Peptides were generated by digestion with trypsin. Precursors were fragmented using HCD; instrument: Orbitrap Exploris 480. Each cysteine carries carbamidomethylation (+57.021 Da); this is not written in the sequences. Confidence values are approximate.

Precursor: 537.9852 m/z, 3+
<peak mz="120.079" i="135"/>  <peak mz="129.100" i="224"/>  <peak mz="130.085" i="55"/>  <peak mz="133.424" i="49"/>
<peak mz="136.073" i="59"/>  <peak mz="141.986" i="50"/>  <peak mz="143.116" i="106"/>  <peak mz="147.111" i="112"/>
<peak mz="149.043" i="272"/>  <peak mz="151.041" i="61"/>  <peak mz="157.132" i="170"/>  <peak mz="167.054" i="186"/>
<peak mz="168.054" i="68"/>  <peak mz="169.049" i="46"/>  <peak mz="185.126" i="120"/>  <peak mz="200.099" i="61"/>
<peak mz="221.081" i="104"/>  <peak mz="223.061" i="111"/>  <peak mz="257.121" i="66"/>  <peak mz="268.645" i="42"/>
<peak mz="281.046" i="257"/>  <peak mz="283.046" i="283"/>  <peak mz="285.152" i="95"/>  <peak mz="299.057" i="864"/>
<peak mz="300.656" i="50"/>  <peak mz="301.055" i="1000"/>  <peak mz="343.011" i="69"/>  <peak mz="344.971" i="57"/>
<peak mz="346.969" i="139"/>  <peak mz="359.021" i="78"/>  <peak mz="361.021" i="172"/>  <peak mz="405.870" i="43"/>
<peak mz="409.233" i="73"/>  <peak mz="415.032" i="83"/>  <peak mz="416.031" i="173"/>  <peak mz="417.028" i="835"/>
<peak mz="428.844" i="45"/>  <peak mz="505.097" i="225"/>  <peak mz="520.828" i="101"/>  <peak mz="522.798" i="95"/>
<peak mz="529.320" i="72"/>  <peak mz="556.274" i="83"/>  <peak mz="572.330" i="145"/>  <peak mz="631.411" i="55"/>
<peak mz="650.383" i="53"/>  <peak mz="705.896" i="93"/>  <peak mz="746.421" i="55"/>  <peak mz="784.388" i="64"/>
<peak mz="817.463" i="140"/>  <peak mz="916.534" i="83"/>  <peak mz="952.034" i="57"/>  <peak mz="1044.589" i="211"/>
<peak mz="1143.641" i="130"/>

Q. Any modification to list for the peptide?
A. No modifications to list.

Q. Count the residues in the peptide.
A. The peptide is 17 residues long.

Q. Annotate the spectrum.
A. 129.100 -> y1-H2O, 130.085 -> y1-NH3, 147.111 -> y1, 157.132 -> a2, 185.126 -> b2, 409.233 -> y8++, 522.798 -> y11++, 572.330 -> y12++, 631.411 -> y6, 650.383 -> y14++, 705.896 -> y15-NH3++, 746.421 -> y7, 817.463 -> y8, 916.534 -> y9, 1044.589 -> y11, 1143.641 -> y12

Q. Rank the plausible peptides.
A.
1) IAQGVVGAVADKGSVLK [0.99]